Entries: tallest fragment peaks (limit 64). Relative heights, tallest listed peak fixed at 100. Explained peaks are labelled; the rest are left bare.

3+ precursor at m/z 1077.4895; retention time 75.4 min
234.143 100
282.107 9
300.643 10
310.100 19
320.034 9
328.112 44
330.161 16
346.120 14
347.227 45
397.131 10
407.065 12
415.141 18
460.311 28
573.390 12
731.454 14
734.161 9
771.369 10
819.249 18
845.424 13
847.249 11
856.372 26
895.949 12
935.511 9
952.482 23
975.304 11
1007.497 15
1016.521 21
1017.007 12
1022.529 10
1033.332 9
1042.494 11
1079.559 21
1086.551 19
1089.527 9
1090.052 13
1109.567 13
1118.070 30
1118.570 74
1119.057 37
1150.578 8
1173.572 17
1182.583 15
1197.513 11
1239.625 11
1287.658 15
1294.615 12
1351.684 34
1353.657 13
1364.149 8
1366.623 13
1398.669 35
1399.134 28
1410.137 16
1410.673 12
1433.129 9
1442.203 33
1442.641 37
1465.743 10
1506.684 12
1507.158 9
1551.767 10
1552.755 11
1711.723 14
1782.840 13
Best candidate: unknown

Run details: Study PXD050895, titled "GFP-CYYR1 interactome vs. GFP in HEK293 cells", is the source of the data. Material from Homo sapiens was analysed. The digestion used trypsin. Instrument: Q Exactive HF-X, HCD.